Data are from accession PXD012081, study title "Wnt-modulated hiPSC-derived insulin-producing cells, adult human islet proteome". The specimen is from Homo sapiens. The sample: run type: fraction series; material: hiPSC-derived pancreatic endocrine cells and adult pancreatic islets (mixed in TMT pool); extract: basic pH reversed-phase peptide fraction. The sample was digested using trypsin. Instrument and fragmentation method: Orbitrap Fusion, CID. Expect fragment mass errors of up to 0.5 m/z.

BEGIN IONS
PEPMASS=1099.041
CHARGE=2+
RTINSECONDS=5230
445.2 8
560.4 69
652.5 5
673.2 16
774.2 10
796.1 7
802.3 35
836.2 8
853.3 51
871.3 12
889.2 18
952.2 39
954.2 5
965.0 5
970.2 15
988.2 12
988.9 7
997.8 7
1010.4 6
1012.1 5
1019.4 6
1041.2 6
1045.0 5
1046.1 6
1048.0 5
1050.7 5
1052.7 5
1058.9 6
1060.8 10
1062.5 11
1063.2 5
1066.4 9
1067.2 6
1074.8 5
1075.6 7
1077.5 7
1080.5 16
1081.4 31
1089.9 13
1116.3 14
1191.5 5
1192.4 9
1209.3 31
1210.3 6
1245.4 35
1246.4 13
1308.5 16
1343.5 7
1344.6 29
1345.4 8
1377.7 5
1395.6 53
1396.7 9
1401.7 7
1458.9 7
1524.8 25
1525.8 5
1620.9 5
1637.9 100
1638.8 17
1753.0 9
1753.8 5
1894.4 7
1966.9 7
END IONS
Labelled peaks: 796.1 y(6); 853.3 y(7) +G; 952.2 y(8) +V; 1081.4 y(9) +E; 1209.3 y(10) +Q; 1308.5 y(11) +V; 1395.6 y(12) +S; 1524.8 y(13) +E; 1637.9 y(14) +L; 1753.0 y(15) +D; 445.2 b(2) +[+229.1629]-SQ; 560.4 b(3) +D; 673.2 b(4) +L; 802.3 b(5) +E; 889.2 b(6) +S; 988.2 b(7) +V; 1116.3 b(8) +Q; 1245.4 b(9) +E; 1344.6 b(10) +V; 1401.7 b(11) +G; 1458.9 b(12) +G; 836.2 y(7)-NH3; 1191.5 y(10)-H2O; 1192.4 y(10)-NH3; 1377.7 y(12)-H2O; 871.3 b(6)-H2O; 970.2 b(7)-H2O; 774.2 a(5); 1089.9 p-H2O 2+; 1210.3 y(10) iso1; 1246.4 b(9) iso1; 1345.4 b(10) iso1; 1396.7 y(12) iso1; 1525.8 y(13) iso1; 1638.8 y(14) iso1; 1753.8 y(15) iso1
Leading candidate: [+229.1629]-SQDLESVQEVGGSYWQR
P(correct): 99%
Could also be: none in contention
Mods: a TMT 6/10/11-plex tag on the N-terminus; Calculated monoisotopic mass: 2196.0650 Da; Share of listed intensity explained: 80%; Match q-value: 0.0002; Organism: Homo sapiens